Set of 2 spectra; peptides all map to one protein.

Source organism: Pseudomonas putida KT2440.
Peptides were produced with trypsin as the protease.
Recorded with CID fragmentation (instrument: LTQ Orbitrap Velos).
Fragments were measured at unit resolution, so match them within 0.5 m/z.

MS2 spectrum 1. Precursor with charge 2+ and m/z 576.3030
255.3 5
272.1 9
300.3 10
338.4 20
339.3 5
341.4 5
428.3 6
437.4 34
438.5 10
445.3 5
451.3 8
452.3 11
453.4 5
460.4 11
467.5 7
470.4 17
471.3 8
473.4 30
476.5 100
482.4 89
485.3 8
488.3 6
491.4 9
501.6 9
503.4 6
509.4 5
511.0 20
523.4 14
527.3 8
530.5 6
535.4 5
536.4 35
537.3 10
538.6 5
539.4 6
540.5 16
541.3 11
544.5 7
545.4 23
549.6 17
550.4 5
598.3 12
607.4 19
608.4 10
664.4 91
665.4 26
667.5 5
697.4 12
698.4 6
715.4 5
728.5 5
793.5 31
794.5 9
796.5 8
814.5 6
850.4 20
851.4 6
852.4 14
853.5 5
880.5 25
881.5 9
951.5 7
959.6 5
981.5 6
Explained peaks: y2 (338.4) | y3 (437.4) | y4 (536.4) | y5 (607.4) | y6 (664.4) | y7 (793.5) | y8 (880.5) | y9 (981.5) | y9++ (491.4) | b3 (272.1) | b5 (488.3) | b6 (545.4) | b8 (715.4) | b9 (814.5) | y9-H2O++ (482.4) | b4-H2O (341.4) | b5-H2O (470.4) | b6-H2O (527.3) | b7-H2O (598.3) | b8-H2O (697.4) | b9-H2O (796.5) | b10-H2O (959.6) | y3 isotope (438.5) | y4 isotope (537.3) | y5 isotope (608.4) | y6 isotope (665.4) | b8-H2O isotope (698.4) | y7 isotope (794.5) | y8 isotope (881.5)
Best match: LGTSEGAVVYR, probability 0.99

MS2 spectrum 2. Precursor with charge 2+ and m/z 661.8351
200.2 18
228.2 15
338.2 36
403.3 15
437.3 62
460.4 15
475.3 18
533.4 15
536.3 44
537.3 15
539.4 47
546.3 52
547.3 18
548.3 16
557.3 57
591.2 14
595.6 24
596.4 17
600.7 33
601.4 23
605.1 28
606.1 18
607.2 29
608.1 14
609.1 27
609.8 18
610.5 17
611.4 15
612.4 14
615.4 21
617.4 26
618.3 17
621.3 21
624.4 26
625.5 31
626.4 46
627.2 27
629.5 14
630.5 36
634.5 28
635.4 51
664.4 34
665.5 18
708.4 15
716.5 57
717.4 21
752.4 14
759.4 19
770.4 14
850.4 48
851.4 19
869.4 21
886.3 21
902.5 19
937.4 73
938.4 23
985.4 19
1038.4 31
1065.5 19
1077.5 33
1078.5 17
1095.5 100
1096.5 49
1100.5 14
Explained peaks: y2 (338.2) | y3 (437.3) | y4 (536.3) | y5 (607.2) | y6 (664.4) | y7 (850.4) | y8 (937.4) | y9 (1038.4) | y10 (1095.5) | y11++ (605.1) | b2 (228.2) | b7 (716.5) | b9 (886.3) | b10 (985.4) | b8-NH3 (770.4) | b9-NH3 (869.4) | a2 (200.2) | y4 isotope (537.3) | y5 isotope (608.1) | y6 isotope (665.5) | b7 isotope (717.4) | y7 isotope (851.4) | y8 isotope (938.4) | y10 isotope (1096.5)
Best match: NLGTSE[Carbamidomethyl]GAVVYR, probability 0.90

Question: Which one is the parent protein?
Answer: Poly(3-hydroxyalkanoate) polymerase 1 (phaA, Q88D25).

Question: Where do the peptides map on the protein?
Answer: NLGTSEGAVVYR (186-197), LGTSEGAVVYR (187-197).

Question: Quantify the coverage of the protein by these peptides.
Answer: 2% (12 of 559 residues).